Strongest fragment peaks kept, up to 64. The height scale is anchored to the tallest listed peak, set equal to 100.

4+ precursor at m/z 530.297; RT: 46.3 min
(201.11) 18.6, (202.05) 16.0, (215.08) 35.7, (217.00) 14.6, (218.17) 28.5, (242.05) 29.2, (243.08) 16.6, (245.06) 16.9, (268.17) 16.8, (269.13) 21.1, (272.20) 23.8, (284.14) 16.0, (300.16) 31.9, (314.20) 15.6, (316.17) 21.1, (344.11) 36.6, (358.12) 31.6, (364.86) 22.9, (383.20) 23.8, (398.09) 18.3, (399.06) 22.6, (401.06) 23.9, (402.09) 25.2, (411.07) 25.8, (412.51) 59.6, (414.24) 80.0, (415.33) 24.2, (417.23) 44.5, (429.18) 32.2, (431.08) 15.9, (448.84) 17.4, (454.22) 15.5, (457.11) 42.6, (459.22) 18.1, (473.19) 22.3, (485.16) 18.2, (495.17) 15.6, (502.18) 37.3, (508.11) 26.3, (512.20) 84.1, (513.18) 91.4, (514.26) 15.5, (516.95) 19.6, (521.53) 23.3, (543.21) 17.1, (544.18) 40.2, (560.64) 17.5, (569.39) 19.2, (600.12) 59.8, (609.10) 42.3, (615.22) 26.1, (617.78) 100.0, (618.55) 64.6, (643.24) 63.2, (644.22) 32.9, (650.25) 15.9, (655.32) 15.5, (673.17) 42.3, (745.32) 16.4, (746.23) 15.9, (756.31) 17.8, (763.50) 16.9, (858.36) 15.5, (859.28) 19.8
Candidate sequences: {"VDELWIQPSSSLLHVPVAK": "secure, 99%"}
Mods: none | Elemental formula: C98H156N24O28 | Calculated monoisotopic mass: 2117.1521 Da | Backbone bonds with an ion: 11 of 18 | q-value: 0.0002 | Protein's organism: Bacillus subtilis | Precursor neutral mass: 2117.159 Da
Peak identities: 617.78 is y12^2, 513.18 is y5, 414.24 is y4, 643.24 is b5, 412.51 is y12^3, 457.11 is b4, 344.11 is b3, 215.08 is b2, 644.22 is b5 isotope, 218.17 is y2, 415.33 is y4 isotope, 316.17 is a3, 569.39 is y11^2 or b10-H2O^2, 201.11 is y2-NH3, 756.31 is b6, 763.50 is y7, 650.25 is y6, 514.26 is y5 isotope

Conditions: The sample was obtained from Bacillus subtilis subsp. subtilis NCIB 3610 = ATCC 6051 = DSM 10. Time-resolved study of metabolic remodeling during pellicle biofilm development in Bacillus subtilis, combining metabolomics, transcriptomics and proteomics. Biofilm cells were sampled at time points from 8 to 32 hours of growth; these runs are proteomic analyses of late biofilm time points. The sample: strain: NCIB 3610; material: pellicle biofilm cells; time: 28 h. Cleavage enzyme: trypsin. How were the ions fragmented? By HCD. Expect fragment mass errors of up to 0.5 m/z.